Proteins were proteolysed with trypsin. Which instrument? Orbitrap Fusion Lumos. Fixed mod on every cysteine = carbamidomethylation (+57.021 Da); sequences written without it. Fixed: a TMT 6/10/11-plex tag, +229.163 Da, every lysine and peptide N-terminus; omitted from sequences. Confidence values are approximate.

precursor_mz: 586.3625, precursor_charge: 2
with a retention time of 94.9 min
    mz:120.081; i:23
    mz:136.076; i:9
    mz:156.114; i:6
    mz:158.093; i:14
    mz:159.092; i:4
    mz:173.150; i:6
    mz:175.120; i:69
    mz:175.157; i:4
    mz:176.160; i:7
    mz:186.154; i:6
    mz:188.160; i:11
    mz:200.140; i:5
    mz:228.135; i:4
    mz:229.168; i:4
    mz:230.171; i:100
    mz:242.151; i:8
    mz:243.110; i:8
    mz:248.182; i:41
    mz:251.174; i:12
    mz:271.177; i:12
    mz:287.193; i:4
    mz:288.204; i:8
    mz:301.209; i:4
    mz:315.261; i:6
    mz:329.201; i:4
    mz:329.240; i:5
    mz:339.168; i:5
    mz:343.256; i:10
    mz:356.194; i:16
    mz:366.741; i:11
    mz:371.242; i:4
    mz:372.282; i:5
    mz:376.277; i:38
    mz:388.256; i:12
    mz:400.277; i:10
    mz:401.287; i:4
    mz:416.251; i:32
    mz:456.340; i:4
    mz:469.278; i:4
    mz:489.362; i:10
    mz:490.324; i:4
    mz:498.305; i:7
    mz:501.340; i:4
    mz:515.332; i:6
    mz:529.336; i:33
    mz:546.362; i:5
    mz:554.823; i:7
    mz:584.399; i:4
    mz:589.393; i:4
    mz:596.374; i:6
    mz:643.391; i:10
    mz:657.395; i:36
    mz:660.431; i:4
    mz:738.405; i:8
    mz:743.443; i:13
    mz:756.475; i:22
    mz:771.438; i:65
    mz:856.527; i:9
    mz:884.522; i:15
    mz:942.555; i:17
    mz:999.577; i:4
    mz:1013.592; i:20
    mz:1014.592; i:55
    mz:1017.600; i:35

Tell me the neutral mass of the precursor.
With 1.00728 as the proton mass, (m/z − 1.00728) × 2 = 1170.710 Da.

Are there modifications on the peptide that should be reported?
No, nothing to report.

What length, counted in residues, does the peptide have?
Residues: 7.

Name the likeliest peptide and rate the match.
WIQNILR
Conf.: near certain, 99%

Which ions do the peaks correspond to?
175.12	y1
288.20	y2
401.29	y3
515.33	y4
643.39	y5
756.48	y6
416.25	b1
529.34	b2
657.40	b3
771.44	b4
884.52	b5
158.09	y1-NH3
271.18	y2-NH3
498.31	y4-NH3
388.26	a1
501.34	a2
743.44	a4
856.53	a5
356.19	int IQN
469.28	int IQNI
159.09	immonium W
230.17	intact tag

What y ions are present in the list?
y1, y2, y3, y4, y5 and y6.

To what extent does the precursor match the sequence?
The expected m/z is 586.3611, making the error +2.4 ppm.

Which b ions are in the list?
b1, b2, b3, b4 and b5.

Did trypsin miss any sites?
None were missed.